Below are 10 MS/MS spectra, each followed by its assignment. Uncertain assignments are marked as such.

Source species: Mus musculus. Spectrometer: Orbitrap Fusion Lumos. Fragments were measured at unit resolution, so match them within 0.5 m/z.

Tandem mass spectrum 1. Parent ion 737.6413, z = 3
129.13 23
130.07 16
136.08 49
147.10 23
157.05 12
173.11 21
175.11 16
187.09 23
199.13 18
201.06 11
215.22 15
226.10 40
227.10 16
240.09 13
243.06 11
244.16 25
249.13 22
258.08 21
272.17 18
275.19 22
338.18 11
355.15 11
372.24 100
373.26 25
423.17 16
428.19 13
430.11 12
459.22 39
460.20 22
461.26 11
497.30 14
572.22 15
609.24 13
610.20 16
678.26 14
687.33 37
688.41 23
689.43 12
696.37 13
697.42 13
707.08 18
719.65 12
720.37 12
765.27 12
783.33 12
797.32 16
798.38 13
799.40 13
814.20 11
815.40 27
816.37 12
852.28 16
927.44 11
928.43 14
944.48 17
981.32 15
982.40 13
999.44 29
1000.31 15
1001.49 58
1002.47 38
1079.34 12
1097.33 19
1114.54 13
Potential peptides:
  SES(ph)HGESSSELGEQDLSPQK (confidence 40%)
  S(ph)ESHGESSSELGEQDLSPQK (confidence 40%)
  SESHGES(ph)SSELGEQDLSPQK (confidence 10%)
  SESHGESS(ph)SELGEQDLSPQK (confidence 10%)
The doubt is over which residue is modified.
Fragment ions for the first candidate:
129.13: y1-H2O+
147.10: y1+
275.19: y2+
355.15: y3-NH3+
372.24: y3+
373.26: y3+ iso1
423.17: b4-H3PO4+
459.22: y4+
572.22: y5+
609.24: b6-H3PO4+
687.33: y6+
783.33: b8-H3PO4+
815.40: y7+
816.37: y7+ iso1
927.44: y8-NH3+
944.48: y8+
1001.49: y9+
1002.47: y9+ iso1
1079.34: b10-H2O+
1097.33: b10+
1114.54: y10+

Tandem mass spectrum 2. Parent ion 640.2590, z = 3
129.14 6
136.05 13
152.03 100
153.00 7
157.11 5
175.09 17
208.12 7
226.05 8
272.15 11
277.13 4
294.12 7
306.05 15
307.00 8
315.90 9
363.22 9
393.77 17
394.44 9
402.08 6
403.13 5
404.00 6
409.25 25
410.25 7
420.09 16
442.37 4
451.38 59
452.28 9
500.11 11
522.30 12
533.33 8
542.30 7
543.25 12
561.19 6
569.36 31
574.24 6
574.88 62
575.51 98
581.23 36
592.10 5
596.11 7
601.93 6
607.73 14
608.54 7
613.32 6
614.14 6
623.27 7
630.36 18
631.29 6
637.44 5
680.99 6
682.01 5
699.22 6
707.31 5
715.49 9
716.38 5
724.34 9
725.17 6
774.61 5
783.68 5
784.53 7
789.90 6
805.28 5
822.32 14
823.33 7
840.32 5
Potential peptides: unknown

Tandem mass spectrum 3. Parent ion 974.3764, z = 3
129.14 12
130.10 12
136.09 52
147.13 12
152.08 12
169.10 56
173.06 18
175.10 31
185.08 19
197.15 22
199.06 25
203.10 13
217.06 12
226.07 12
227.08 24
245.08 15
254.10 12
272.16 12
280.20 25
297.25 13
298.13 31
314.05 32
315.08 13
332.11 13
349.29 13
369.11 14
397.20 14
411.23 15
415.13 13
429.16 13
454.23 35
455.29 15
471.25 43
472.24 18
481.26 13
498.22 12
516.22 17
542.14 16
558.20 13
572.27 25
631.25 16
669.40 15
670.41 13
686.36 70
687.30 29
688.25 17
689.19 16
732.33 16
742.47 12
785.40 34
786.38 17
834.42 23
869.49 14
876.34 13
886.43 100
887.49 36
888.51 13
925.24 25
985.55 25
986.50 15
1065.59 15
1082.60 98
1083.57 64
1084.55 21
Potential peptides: unassigned

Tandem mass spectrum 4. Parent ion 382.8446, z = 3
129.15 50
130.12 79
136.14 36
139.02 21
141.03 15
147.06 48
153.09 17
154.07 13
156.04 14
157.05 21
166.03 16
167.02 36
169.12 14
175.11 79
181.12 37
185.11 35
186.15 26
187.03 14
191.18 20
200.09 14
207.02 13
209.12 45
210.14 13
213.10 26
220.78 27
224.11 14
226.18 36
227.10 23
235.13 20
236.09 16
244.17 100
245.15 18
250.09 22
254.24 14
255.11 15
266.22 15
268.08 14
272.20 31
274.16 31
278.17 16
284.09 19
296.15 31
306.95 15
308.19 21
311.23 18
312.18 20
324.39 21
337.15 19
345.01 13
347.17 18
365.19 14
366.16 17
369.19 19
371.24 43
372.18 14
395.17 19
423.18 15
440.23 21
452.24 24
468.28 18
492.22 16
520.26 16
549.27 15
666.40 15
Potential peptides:
  T(ph)TTPDVAHPK (confidence 40%)
  TT(ph)TPDVAHPK (confidence 30%)
  TTT(ph)PDVAHPK (confidence 25%)
The doubt is over which residue is modified.
Fragment ions for the first candidate:
129.15: y1-H2O+
147.06: y1+
185.11: b2-H3PO4+
226.18: y2-H2O+
244.17: y2+
452.24: y4+ or b8++
666.40: y6+

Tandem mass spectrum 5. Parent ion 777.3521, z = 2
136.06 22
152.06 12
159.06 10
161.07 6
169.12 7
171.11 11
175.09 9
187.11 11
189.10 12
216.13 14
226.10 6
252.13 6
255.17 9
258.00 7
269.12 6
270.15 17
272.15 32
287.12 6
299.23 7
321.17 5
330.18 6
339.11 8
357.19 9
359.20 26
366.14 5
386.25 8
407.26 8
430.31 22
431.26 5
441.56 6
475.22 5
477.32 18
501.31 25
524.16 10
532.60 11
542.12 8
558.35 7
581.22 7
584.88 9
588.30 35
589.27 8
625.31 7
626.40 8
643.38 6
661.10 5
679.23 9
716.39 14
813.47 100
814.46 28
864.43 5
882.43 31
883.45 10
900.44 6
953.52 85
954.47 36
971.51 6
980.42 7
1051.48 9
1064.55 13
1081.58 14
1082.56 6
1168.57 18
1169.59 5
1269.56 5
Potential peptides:
  VSTSQAS(ph)PQSAASPR (confidence 98%)
Fragment ions:
159.06: a2+
169.12: b2-H2O+
175.09: y1+
187.11: b2+
255.17: y2-NH3+
270.15: b3-H2O+
272.15: y2+
357.19: b4-H2O+
359.20: y3+
407.26: y8++
430.31: y4+
431.26: y4+ iso1
475.22: a5+
477.32: y10-H3PO4++
501.31: y5+
581.22: y11-H2O++
584.88: y12-H3PO4++
588.30: y6+
589.27: y6+ iso1
643.38: b7-H3PO4+
716.39: y7+
813.47: y8+
814.46: y8+ iso1
882.43: y9-H3PO4+
883.45: y9-H3PO4+ iso1
953.52: y10-H3PO4+
954.47: y10-H3PO4+ iso1
980.42: y9+
1051.48: y10+
1081.58: y11-H3PO4+
1082.56: y11-H3PO4+ iso1
1168.57: y12-H3PO4+
1169.59: y12-H3PO4+ iso1
1269.56: y13-H3PO4+

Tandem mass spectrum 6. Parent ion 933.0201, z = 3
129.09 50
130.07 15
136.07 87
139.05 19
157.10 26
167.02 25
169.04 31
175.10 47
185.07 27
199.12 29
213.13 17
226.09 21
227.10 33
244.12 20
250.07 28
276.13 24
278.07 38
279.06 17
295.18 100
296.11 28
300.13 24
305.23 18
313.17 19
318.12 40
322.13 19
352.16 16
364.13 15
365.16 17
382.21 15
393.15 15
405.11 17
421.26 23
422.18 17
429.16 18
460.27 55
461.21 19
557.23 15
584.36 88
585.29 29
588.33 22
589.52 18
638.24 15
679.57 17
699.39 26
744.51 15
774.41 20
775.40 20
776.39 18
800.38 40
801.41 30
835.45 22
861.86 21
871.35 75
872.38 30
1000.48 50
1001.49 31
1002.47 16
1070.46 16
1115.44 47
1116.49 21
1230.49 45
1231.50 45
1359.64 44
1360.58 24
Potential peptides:
  SPQGSSES(ph)TS(ph)SDKEDDEATDYVFR (confidence 20%)
  SPQGSSES(ph)TSS(ph)DKEDDEATDYVFR (confidence 10%)
  SPQGSSEST(ph)S(ph)SDKEDDEATDYVFR (confidence 10%)
  SPQGSS(ph)ESTS(ph)SDKEDDEATDYVFR (confidence 10%)
  something unlisted (confidence 50%)
The doubt is over which residue is modified.
Fragment ions for the first candidate:
136.07: Y immonium
157.10: a2+ or y1-H2O+
167.02: b2-H2O+
175.10: y1+
185.07: b2+
295.18: b3-H2O+
305.23: y2-NH3+
313.17: b3+
322.13: y2+
352.16: b4-H2O+
421.26: y3+
429.16: a5+
584.36: y4+
585.29: y4+ iso1
699.39: y5+
744.51: y12++
800.38: y6+
871.35: y7+
872.38: y7+ iso1
1000.48: y8+
1001.49: y8+ iso1
1115.44: y9+
1116.49: y9+ iso1
1230.49: y10+
1359.64: y11+
1360.58: y11+ iso1

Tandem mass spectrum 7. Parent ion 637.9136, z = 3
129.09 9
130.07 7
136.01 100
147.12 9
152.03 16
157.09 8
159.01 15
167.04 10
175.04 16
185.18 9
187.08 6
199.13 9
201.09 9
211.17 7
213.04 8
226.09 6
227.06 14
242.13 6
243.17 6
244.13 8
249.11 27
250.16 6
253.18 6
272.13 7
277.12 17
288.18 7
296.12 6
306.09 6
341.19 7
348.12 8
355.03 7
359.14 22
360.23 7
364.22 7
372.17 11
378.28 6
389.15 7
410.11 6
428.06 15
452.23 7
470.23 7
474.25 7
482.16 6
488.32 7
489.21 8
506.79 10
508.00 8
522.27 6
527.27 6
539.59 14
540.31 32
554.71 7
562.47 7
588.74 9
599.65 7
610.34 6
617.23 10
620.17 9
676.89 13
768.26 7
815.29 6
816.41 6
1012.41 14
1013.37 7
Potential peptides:
  YLSPGWGS(ph)AS(ph)EEEPSR (confidence 70%)
  YLS(ph)PGWGSAS(ph)EEEPSR (confidence 15%)
  YLS(ph)PGWGS(ph)ASEEEPSR (confidence 10%)
The doubt is over which residue is modified.
Fragment ions for the first candidate:
136.01: Y immonium
157.09: y1-H2O+
159.01: W immonium
175.04: y1+
244.13: y2-H2O+
249.11: a2+
277.12: b2+
341.19: y3-H2O+
359.14: y3+
360.23: y3+ iso1
364.22: b3+
470.23: y4-H2O+
488.32: y4+
527.27: y9-H3PO4++
617.23: y5+
815.29: y7-H3PO4+

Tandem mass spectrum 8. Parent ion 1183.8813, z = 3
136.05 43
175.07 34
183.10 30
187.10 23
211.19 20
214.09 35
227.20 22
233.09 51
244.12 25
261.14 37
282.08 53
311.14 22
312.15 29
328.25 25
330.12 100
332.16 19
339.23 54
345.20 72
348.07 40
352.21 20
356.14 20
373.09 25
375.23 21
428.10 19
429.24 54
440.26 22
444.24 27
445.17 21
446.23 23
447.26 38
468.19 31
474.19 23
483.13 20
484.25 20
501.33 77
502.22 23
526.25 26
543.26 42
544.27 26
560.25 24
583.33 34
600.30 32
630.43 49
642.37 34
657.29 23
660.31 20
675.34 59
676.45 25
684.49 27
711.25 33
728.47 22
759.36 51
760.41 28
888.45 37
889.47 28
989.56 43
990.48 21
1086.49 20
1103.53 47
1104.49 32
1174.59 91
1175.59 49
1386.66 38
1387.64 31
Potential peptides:
  VNPYSVIDITPLQEDQPSS(ph)PDANTEEEGVGLR (confidence 90%)
  VNPYSVIDITPLQEDQPS(ph)SPDANTEEEGVGLR (confidence 5%)
The doubt is over which residue is modified.
Fragment ions for the first candidate:
136.05: Y immonium
175.07: y1+
214.09: b2+
311.14: b3+
328.25: y3-NH3+
345.20: y3+
444.24: y4+
446.23: a4+
474.19: b4+
501.33: y5+
502.22: y5+ iso1
543.26: b5-H2O+
630.43: y6+
642.37: b6-H2O+
660.31: b6+
728.47: y14-H3PO4++
759.36: y7+
760.41: y7+ iso1
888.45: y8+ or b8+
989.56: y9+
990.48: y9+ iso1
1086.49: y10-NH3+
1103.53: y10+
1104.49: y10+ iso1
1174.59: y11+
1175.59: y11+ iso1
1386.66: y13+
1387.64: y13+ iso1

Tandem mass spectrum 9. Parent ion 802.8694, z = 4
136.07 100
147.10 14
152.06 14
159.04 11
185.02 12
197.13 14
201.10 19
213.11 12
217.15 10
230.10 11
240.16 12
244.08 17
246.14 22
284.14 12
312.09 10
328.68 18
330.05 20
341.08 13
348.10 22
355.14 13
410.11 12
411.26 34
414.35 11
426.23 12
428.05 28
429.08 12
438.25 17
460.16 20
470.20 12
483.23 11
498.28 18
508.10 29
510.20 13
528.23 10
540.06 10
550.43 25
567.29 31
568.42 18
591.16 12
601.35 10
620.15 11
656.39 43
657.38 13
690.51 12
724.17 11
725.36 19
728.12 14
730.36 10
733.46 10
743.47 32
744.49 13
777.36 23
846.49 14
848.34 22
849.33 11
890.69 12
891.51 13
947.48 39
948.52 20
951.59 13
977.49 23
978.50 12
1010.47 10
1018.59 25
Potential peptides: none found

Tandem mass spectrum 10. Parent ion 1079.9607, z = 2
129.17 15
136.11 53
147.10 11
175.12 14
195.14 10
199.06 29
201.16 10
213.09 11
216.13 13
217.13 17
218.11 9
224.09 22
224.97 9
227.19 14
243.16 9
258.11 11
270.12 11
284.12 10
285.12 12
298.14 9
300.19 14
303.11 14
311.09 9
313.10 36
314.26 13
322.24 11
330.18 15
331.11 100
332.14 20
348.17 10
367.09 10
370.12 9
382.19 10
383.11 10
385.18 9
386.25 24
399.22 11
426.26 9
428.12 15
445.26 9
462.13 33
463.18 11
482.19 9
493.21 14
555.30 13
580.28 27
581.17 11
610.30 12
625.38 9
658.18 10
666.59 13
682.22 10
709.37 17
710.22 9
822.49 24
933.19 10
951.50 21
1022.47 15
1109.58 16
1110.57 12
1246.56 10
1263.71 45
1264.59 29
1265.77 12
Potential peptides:
  DTNMIPGS(ph)PGSAELESGFNR (confidence 98%)
Fragment ions:
175.12: y1+
199.06: b2-H2O+
217.13: b2+
303.11: a3+
313.10: b3-H2O+
331.11: b3+
445.26: b4-NH3+
462.13: b4+
463.18: b4+ iso1
493.21: y4+
555.30: y10++
580.28: y5+
581.17: y5+ iso1
709.37: y6+
710.22: y6+ iso1
822.49: y7+
951.50: y8+
1022.47: y9+
1109.58: y10+
1246.56: y12-NH3+
1263.71: y12+
1264.59: y12+ iso1